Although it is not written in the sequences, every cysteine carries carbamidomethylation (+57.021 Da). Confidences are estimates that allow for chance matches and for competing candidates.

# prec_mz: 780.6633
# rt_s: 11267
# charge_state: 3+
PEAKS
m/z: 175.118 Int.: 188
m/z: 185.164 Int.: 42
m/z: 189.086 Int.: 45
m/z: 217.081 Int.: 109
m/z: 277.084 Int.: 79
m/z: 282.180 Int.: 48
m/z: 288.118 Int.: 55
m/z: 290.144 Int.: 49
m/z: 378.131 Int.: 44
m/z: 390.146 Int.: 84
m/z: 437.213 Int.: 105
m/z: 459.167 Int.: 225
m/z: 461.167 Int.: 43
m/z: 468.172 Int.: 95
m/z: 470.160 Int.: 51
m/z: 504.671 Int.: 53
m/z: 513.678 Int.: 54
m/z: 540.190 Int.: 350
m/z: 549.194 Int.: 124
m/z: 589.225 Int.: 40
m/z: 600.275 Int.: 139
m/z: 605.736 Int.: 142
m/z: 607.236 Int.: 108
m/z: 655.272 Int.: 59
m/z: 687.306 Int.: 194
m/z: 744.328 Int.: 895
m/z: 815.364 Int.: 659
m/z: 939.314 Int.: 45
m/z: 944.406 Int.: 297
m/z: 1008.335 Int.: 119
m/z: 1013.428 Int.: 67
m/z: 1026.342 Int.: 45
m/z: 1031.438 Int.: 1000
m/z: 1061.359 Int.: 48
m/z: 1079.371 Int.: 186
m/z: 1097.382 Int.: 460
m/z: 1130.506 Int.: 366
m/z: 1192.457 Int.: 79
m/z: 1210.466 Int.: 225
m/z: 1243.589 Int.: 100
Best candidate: M(ox)ETTQGDCSALVSEAGSYFDR
ID confidence: 99%
Other possibilities: none
Molecular formula: C95H146N26O39S2
Calculated mass: 2338.9682 Da
Matched intensity: 81%
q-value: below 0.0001
Observed mass: 2338.968 Da
Order not shown by the fragments: M1-E2, T4-Q5, G6-C8
Peak annotations: [(175.118, "y1"), (189.086, "internal-SE-CO"), (217.081, "internal-SE"), (277.084, "b2"), (288.118, "internal-SEA"), (290.144, "y2"), (378.131, "b3"), (437.213, "y3"), (461.167, "b4-H2O"), (589.225, "b5-H2O"), (600.275, "y4"), (607.236, "b5"), (687.306, "y5"), (744.328, "y6"), (815.364, "y7"), (939.314, "b8"), (944.406, "y8"), (1008.335, "b9-H2O"), (1013.428, "y9-H2O"), (1026.342, "b9"), (1031.438, "y9"), (1079.371, "b10-H2O"), (1097.382, "b10"), (1130.506, "y10"), (1192.457, "b11-H2O"), (1210.466, "b11"), (1243.589, "y11")]

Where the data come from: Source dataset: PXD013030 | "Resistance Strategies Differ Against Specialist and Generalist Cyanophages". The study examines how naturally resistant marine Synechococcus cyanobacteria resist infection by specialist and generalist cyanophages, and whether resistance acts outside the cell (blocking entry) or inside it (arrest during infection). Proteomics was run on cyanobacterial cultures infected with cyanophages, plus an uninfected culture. The protease here was trypsin. Note that the data were acquired on Q Exactive with HCD fragmentation.